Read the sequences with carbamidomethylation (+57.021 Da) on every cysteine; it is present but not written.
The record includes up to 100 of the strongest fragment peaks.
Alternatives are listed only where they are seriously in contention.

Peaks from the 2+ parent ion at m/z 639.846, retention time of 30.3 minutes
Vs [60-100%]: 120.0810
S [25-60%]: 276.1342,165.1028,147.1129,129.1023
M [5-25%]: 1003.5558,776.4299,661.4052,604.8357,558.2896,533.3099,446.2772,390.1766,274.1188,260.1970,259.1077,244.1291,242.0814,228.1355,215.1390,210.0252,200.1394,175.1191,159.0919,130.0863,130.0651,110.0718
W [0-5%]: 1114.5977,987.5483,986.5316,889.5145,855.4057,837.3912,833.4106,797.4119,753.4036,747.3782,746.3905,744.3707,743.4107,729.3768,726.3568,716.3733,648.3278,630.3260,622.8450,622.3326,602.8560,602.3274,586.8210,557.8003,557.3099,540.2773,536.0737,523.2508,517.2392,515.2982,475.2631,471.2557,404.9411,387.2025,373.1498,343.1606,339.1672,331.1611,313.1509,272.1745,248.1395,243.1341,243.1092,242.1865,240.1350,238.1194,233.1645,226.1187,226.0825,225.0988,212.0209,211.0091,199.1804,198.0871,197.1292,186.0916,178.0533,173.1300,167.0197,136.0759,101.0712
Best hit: FQNIDKSWIK
Chance of being right: 0.99
Next best: none close
PTMs: none | Elemental formula: C60H91N15O16 | Backbone bonds with an ion: 8 of 9 | Protein match: Dynein axonemal heavy chain 8 (DNAH8, Q96JB1) | Location: 1521-1530 | Protein's organism: Homo sapiens | Residues whose order the peaks leave open: F1-Q2
Fragment annotation: imm(F) (120.0810), b2 (276.1342), y1-18 (129.1023), y1 (147.1129), y1-17 (130.0863), b2-17 (259.1077), y6 (776.4299), y8 (1003.5558), y4 (533.3099), b3 (390.1766), internal NI-28 (200.1394), y2 (260.1970), internal SW (274.1188), y5 (661.4052), y3 (446.2772), internal DK (244.1291), imm(W) (159.0919), internal NI (228.1355), y9-17^2 (557.8003), imm(Q) (101.0712), y7 (889.5145), b3-17 (373.1498), internal QN (243.1092), y4-18 (515.2982), internal NIDK (471.2557), internal SWI (387.2025), internal DKSW (517.2392), y8-17 (986.5316), b7 (833.4106), y2-18 (242.1865), internal NID (343.1606), b6 (746.3905), y9-18^2 (557.3099), a2 (248.1395), y9-17 (1114.5977), internal DKS-18 (313.1509), internal DKS (331.1611)

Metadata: The sample comes from Homo sapiens. Sample details: material: ejaculated spermatozoa. The protease here was trypsin. The experiment used HCD for fragmentation.